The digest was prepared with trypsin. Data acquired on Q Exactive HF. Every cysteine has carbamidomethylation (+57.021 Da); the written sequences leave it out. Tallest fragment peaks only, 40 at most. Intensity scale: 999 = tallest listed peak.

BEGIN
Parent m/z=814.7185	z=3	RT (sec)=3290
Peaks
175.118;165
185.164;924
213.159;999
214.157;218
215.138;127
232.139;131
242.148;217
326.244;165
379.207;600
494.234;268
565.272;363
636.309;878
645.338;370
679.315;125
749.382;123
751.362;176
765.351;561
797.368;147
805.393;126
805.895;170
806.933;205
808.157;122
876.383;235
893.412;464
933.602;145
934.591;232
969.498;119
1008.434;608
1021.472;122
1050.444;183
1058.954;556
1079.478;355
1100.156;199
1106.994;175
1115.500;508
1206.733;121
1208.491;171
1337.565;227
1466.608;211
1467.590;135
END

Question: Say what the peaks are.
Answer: 175.118 [y1], 185.164 [a2], 213.159 [b2], 215.138 [int LT], 232.139 [y2], 326.244 [b3], 379.207 [y3], 494.234 [y4], 565.272 [y5], 636.309 [y6], 765.351 [y7], 876.383 [y8-NH3], 893.412 [y8], 1008.434 [y9], 1050.444 [y19-NH3(2+)], 1058.954 [y19(2+)], 1079.478 [y10], 1106.994 [y20-NH3(2+)], 1115.500 [y20(2+)], 1337.565 [y12], 1466.608 [y13]

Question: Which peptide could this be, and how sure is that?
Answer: {"VLLTGNYSKEEEADQEAADFGR": "99%"}

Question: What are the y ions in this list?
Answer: y1, y2, y3, y4, y5, y6, y7, y8, y9, y10, y12, y13, y19 and y20.